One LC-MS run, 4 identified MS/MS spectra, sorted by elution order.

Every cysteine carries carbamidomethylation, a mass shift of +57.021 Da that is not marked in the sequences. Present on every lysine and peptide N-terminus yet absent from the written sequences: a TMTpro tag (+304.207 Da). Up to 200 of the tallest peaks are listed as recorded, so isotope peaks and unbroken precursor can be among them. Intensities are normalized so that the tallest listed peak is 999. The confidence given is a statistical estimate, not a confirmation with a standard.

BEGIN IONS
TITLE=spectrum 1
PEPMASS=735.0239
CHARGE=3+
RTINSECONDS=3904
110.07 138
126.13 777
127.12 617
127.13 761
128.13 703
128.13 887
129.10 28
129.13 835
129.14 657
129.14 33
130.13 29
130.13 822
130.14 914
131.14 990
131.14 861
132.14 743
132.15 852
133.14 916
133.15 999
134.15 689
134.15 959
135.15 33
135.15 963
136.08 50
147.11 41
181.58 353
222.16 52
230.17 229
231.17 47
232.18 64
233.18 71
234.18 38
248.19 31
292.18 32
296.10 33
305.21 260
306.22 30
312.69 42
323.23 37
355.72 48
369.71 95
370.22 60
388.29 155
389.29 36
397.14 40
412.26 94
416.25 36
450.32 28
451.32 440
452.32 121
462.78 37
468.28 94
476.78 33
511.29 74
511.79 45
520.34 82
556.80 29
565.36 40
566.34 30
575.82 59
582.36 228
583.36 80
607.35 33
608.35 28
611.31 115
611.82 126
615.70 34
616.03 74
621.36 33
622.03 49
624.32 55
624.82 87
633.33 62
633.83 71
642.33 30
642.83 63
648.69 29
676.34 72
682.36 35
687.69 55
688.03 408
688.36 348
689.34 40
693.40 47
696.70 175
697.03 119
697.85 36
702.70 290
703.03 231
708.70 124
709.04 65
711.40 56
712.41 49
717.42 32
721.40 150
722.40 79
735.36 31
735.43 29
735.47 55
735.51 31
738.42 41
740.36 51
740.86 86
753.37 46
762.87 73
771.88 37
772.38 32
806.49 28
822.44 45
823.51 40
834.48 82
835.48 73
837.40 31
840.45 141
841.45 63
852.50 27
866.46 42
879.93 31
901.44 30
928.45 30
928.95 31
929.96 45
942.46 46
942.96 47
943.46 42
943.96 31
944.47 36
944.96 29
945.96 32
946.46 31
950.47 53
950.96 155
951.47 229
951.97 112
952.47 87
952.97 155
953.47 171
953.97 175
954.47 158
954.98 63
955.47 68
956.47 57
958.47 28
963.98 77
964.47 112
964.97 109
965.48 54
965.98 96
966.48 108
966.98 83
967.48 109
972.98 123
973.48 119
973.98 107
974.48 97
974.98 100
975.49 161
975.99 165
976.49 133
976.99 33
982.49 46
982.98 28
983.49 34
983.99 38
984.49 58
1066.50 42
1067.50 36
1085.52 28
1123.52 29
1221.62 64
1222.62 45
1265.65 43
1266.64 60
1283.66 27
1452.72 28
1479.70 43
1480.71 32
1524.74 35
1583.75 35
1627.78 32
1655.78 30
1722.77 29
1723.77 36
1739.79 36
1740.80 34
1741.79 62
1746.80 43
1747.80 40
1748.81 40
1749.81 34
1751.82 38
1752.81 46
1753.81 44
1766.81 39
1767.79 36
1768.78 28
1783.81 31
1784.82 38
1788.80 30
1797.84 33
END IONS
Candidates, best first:
* YRNITS[Phospho]EDEEMK, 0.95
PTMs: phosphorylation on S6
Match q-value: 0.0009
Protein: FHA domain-containing protein, putative (PF3D7_1307800, Q8IEN7)
Protein positions: 261-272
Annotated peaks: 126.13 tag reporter, 127.12 tag reporter, 127.13 tag reporter, 128.13 tag reporter, 128.13 tag reporter, 129.13 tag reporter, 129.14 tag reporter, 129.14 tag reporter, 130.13 tag reporter, 130.13 tag reporter, 130.14 tag reporter, 131.14 tag reporter, 131.14 tag reporter, 132.14 tag reporter, 132.15 tag reporter, 133.14 tag reporter, 133.15 tag reporter, 134.15 tag reporter, 134.15 tag reporter, 135.15 tag reporter, 135.15 tag reporter, 136.08 immonium Y, 305.21 whole tag, 306.22 whole tag M+1, 312.69 b2^2, 369.71 b3^2, 370.22 b3^2 M+1, 451.32 y1, 452.32 y1 M+1, 468.28 b1, 476.78 b5^2, 511.29 b6-98^2, 511.79 b6-98^2 M+1, 575.82 b7-98^2, 582.36 y2, 583.36 y2 M+1, 607.35 b2-17, 633.33 b8-98^2, 633.83 b8-98^2 M+1, 693.40 y3-18, 697.85 b9-98^2, 711.40 y3, 712.41 y3 M+1, 721.40 b3-17, 722.40 b3-17 M+1, 738.42 b3, 822.44 y4-18, 834.48 b4-17, 835.48 b4-17 M+1, 840.45 y4, 841.45 y4 M+1, 1066.50 y6-18, 1067.50 y6-18 M+1, 1265.65 b8-98, 1266.64 b8-98 M+1

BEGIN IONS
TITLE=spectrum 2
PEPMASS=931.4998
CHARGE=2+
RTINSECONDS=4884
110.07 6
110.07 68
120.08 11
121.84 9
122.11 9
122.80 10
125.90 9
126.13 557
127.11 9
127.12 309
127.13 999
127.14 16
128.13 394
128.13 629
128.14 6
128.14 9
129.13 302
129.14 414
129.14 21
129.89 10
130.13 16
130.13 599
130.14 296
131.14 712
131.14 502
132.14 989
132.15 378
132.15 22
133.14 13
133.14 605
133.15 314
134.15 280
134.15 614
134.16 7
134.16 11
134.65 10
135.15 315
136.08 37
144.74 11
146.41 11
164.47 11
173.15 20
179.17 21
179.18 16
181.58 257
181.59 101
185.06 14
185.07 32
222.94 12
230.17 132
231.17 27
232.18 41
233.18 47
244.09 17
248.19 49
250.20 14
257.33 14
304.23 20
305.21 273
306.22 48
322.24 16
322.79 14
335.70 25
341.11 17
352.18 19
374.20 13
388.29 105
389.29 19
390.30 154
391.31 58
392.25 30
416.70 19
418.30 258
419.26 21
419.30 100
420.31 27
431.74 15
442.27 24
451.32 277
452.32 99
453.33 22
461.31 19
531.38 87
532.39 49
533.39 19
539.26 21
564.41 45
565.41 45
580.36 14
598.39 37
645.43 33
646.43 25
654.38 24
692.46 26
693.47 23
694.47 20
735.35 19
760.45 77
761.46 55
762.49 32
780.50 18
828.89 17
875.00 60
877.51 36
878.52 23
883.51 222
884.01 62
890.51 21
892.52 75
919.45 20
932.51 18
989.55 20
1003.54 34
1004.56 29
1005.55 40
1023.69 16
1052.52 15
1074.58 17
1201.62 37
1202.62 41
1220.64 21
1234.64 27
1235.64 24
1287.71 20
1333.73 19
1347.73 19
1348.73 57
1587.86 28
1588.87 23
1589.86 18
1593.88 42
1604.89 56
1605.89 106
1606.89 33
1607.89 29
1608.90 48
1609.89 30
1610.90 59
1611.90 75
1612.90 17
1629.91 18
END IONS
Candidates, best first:
* IINDQDS[Phospho]QLK, 0.99
PTMs: phosphorylation on S7
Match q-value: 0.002
Protein: Uncharacterized protein (PF3D7_1239800, Q8I525)
Protein positions: 5310-5319
Annotated peaks: 126.13 tag reporter, 127.12 tag reporter, 127.13 tag reporter, 127.14 tag reporter, 128.13 tag reporter, 128.13 tag reporter, 128.14 tag reporter, 128.14 tag reporter, 129.13 tag reporter, 129.14 tag reporter, 129.14 tag reporter, 130.13 tag reporter, 130.13 tag reporter, 130.14 tag reporter, 131.14 tag reporter, 131.14 tag reporter, 132.14 tag reporter, 132.15 tag reporter, 132.15 tag reporter, 133.14 tag reporter, 133.14 tag reporter, 133.15 tag reporter, 134.15 tag reporter, 134.15 tag reporter, 134.16 tag reporter, 134.16 tag reporter, 135.15 tag reporter, 305.21 whole tag, 306.22 whole tag M+1, 390.30 a1, 391.31 a1 M+1, 418.30 b1, 419.30 b1 M+1, 420.31 b1 M+2, 451.32 y1, 452.32 y1 M+1, 453.33 y1 M+2, 531.38 b2, 532.39 b2 M+1, 533.39 b2 M+2, 564.41 y2, 645.43 b3, 646.43 b3 M+1, 692.46 y3, 693.47 y3 M+1, 694.47 y3 M+2, 760.45 b4, 761.46 b4 M+1, 1003.54 b6

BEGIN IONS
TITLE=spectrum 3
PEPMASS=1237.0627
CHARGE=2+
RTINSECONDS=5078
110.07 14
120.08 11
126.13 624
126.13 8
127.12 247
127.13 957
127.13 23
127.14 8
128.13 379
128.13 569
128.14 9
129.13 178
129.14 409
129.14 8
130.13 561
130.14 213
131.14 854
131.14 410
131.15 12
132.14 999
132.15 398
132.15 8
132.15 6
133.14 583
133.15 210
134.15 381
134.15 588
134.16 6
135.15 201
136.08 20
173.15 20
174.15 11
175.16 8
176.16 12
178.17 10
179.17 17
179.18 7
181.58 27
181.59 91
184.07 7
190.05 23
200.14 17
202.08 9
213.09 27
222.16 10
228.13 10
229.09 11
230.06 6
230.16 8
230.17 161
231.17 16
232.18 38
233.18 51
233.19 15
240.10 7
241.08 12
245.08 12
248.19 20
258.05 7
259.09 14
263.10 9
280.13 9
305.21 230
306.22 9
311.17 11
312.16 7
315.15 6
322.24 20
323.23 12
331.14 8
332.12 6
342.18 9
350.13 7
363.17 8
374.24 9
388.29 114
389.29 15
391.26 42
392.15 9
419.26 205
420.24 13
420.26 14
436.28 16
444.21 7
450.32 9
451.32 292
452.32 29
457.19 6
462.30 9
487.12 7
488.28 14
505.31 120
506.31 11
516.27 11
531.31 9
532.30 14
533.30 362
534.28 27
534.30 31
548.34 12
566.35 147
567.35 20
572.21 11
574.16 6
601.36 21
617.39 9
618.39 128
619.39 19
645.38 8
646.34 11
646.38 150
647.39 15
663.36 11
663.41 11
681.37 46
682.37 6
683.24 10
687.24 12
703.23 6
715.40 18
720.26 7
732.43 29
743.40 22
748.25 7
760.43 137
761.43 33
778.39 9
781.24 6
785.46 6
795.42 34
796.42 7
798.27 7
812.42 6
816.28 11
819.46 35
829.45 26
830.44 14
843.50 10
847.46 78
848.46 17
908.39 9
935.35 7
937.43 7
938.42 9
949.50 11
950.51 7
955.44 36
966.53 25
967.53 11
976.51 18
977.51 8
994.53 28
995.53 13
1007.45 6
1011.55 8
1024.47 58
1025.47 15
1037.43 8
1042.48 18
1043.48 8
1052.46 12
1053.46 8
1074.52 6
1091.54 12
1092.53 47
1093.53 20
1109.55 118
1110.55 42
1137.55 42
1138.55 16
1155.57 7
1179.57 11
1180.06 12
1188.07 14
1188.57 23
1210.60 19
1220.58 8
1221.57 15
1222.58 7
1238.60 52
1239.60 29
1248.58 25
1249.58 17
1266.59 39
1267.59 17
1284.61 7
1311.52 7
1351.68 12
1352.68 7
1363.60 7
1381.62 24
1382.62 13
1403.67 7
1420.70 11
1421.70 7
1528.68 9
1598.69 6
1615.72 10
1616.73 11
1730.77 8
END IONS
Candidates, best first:
* NNINSFDELS[Phospho]CNDDK, 0.99
PTMs: phosphorylation on S10
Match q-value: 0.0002
Protein: Protein phosphatase PPM11, putative (PF3D7_1208900, Q8I5V9)
Protein positions: 601-615
Annotated peaks: 120.08 immonium F, 126.13 tag reporter, 126.13 tag reporter, 127.12 tag reporter, 127.13 tag reporter, 127.13 tag reporter, 127.14 tag reporter, 128.13 tag reporter, 128.13 tag reporter, 128.14 tag reporter, 129.13 tag reporter, 129.14 tag reporter, 129.14 tag reporter, 130.13 tag reporter, 130.14 tag reporter, 131.14 tag reporter, 131.14 tag reporter, 131.15 tag reporter, 132.14 tag reporter, 132.15 tag reporter, 132.15 tag reporter, 132.15 tag reporter, 133.14 tag reporter, 133.15 tag reporter, 134.15 tag reporter, 134.15 tag reporter, 134.16 tag reporter, 135.15 tag reporter, 184.07 internal NS-18, 200.14 internal NI-28, 202.08 internal NS, 228.13 internal NI, 245.08 internal DE, 263.10 internal FD, 305.21 whole tag, 306.22 whole tag M+1, 332.12 internal SFD-18, 342.18 internal NIN, 350.13 internal SFD, 391.26 a1, 392.15 internal FDE, 419.26 b1, 420.26 b1 M+1, 451.32 y1, 452.32 y1 M+1, 505.31 a2, 506.31 a2 M+1, 516.27 b2-17, 533.30 b2, 534.30 b2 M+1, 548.34 y2-18, 566.35 y2, 567.35 y2 M+1, 618.39 a3, 619.39 a3 M+1, 646.38 b3, 647.39 b3 M+1, 663.36 y3-18, 681.37 y3, 682.37 y3 M+1, 732.43 a4, 743.40 b4-17, 760.43 b4, 761.43 b4 M+1, 778.39 y4-17, 795.42 y4, 796.42 y4 M+1, 819.46 a5, 829.45 b5-18, 830.44 b5-17, 847.46 b5, 848.46 b5 M+1, 937.43 y5-18, 938.42 y5-17, 955.44 y5, 966.53 a6, 967.53 a6 M+1, 976.51 b6-18, 994.53 b6, 995.53 b6 M+1, 1024.47 y6-98, 1025.47 y6-98 M+1, 1091.54 b7-18, 1092.53 b7-17, 1093.53 b7-17 M+1, 1109.55 b7, 1110.55 b7 M+1, 1137.55 y7-98, 1138.55 y7-98 M+1, 1188.07 prec-98^2, 1188.57 prec-98^2 M+1, 1220.58 b8-18, 1221.57 b8-17, 1222.58 b8-17 M+1, 1266.59 y8-98, 1267.59 y8-98 M+1, 1351.68 b9, 1352.68 b9 M+1, 1381.62 y9-98, 1382.62 y9-98 M+1, 1420.70 b10-98, 1421.70 b10-98 M+1, 1528.68 y10-98, 1615.72 y11-98, 1616.73 y11-98 M+1

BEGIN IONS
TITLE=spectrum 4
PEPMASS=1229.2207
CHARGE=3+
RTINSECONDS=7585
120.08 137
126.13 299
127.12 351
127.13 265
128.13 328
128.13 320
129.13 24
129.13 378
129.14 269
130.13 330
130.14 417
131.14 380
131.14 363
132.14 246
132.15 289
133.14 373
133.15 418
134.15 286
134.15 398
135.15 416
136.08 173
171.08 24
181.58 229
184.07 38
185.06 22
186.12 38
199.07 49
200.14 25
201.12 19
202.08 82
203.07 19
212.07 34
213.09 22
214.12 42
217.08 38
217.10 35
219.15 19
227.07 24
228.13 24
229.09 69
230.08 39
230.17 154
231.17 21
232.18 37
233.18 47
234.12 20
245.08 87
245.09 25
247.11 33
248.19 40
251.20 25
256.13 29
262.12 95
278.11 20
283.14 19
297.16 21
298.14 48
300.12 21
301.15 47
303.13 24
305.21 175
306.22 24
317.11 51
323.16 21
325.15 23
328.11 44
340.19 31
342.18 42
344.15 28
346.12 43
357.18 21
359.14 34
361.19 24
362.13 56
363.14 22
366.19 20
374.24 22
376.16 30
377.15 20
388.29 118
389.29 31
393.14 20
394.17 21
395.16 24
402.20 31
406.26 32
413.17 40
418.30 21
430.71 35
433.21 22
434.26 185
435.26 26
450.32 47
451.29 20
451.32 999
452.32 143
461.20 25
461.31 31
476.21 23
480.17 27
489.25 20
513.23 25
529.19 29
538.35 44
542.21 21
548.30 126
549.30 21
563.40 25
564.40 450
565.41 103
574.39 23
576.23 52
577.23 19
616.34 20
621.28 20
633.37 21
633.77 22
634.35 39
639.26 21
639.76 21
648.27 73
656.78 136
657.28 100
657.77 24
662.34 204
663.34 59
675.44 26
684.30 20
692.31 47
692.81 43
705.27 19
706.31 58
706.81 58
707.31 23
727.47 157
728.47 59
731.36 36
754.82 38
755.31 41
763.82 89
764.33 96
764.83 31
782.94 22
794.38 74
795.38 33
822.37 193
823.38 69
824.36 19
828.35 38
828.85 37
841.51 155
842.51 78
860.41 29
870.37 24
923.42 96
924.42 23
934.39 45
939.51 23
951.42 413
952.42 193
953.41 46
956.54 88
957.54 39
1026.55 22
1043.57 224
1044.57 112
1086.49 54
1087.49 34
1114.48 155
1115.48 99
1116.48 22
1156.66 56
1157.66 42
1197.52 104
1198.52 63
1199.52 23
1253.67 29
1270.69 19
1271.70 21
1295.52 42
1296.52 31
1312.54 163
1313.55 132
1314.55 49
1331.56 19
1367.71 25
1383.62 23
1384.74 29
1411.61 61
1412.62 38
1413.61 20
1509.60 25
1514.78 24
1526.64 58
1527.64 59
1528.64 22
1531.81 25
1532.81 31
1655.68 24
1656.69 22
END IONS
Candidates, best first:
* ENNCEYT[Phospho]DVDETSNVFNNLSDNYIK, 0.99
PTMs: phosphorylation on T7
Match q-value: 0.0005
Protein: J domain-containing protein (PF3D7_1142100, Q8IHU4)
Protein positions: 488-512
Annotated peaks: 120.08 immonium F, 126.13 tag reporter, 127.12 tag reporter, 127.13 tag reporter, 128.13 tag reporter, 128.13 tag reporter, 129.13 tag reporter, 129.13 tag reporter, 129.14 tag reporter, 130.13 tag reporter, 130.14 tag reporter, 131.14 tag reporter, 131.14 tag reporter, 132.14 tag reporter, 132.15 tag reporter, 133.14 tag reporter, 133.15 tag reporter, 134.15 tag reporter, 134.15 tag reporter, 135.15 tag reporter, 136.08 immonium Y, 184.07 internal SN-18, 185.06 internal SD-18, 186.12 internal NV-28, 200.14 internal NL-28, 201.12 internal LS, 202.08 internal SN, 203.07 internal SD, 214.12 internal NV, 217.08 internal DE-28, 227.07 internal DE-18, 228.13 internal NL, 229.09 internal NN, 230.08 internal DN, 234.12 internal FN-28, 245.08 internal DE, 262.12 internal FN, 278.11 internal NY, 283.14 internal SNV-18, 301.15 internal SNV, 303.13 internal TSN, 305.21 whole tag, 306.22 whole tag M+1, 317.11 internal SDN, 328.11 internal DET-18, 342.18 internal NNL, 344.15 internal VDE, 346.12 internal DET, 361.19 internal NVF, 376.16 internal FNN, 393.14 internal DNY, 402.20 internal TSNV, 406.26 a1, 434.26 b1, 435.26 b1 M+1, 451.32 y1, 452.32 y1 M+1, 480.17 internal SDNY, 489.25 internal FNNL, 548.30 b2, 549.30 b2 M+1, 564.40 y2, 565.41 y2 M+1, 634.35 a3, 662.34 b3, 663.34 b3 M+1, 727.47 y3, 728.47 y3 M+1, 794.38 a4, 795.38 a4 M+1, 822.37 b4, 823.38 b4 M+1, 841.51 y4, 842.51 y4 M+1, 923.42 a5, 934.39 b5-17, 939.51 y5-17, 951.42 b5, 952.42 b5 M+1, 953.41 b5 M+2, 956.54 y5, 957.54 y5 M+1, 1026.55 y6-17, 1043.57 y6, 1044.57 y6 M+1, 1086.49 a6, 1087.49 a6 M+1, 1114.48 b6, 1115.48 b6 M+1, 1116.48 b6 M+2, 1156.66 y7, 1157.66 y7 M+1, 1197.52 b7-98, 1198.52 b7-98 M+1, 1199.52 b7-98 M+2, 1253.67 y8-17, 1270.69 y8, 1271.70 y8 M+1, 1312.54 b8-98, 1313.55 b8-98 M+1, 1314.55 b8-98 M+2, 1367.71 y9-17, 1384.74 y9, 1411.61 b9-98, 1412.62 b9-98 M+1, 1413.61 b9-98 M+2, 1509.60 b9, 1514.78 y10-17, 1526.64 b10-98, 1527.64 b10-98 M+1, 1528.64 b10-98 M+2, 1531.81 y10, 1532.81 y10 M+1, 1655.68 b11-98, 1656.69 b11-98 M+1

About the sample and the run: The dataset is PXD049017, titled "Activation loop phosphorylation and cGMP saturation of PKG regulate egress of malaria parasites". Material from Plasmodium falciparum 3D7 was analysed. Sample details: strain: 3D7; material: schizonts; treatment: compound 2 for 2 h then washout for 15 min; extract: phosphopeptides (SMOAC TiO2 and Fe-NTA), high pH reversed-phase fraction; tmt mix: PKG-GFP control, pkg T695A and pkg T695E lines (rapamycin treated), 3 biological x 2 technical replicates; fraction: 4. The proteins were cleaved with trypsin. Acquired on Orbitrap Eclipse with HCD.